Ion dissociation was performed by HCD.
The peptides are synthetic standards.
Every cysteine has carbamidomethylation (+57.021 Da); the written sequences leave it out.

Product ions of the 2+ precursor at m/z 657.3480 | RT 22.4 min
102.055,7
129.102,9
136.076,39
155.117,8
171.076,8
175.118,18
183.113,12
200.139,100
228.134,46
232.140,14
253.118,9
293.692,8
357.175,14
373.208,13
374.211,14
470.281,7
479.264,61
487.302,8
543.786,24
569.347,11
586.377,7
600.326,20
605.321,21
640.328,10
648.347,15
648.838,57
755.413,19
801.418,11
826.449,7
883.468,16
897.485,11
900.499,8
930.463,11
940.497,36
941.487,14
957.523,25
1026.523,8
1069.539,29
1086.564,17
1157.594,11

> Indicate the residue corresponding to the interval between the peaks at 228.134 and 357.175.
It works out to 129.041, which fits glutamate (E) (residue mass 129.043).

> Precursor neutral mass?
With 1.00728 as the proton mass, (m/z − 1.00728) × 2 = 1312.681 Da.

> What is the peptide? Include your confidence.
NLEGGAGEVVRGR
Conf.: 99%

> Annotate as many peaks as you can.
{"175.118": "y1", "232.140": "y2", "586.377": "y5", "900.499": "y9", "957.523": "y10", "479.264": "y10(2+)", "1086.564": "y11", "543.786": "y11(2+)", "600.326": "y12(2+)", "228.134": "b2", "357.175": "b3", "470.281": "y4-17", "569.347": "y5-17", "755.413": "y7-17", "826.449": "y8-17", "883.468": "y9-17", "940.497": "y10-17", "1069.539": "y11-17", "200.139": "a2", "648.347": "parent-18(2+)", "648.838": "parent-17(2+)", "102.055": "immonium E"}

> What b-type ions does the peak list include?
b2 and b3.

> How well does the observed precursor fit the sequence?
The expected m/z is 657.3497, making the error -2.5 ppm.

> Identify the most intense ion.
m/z 200.139 is a2: the first 2 residues (NL), charge 1+, minus CO.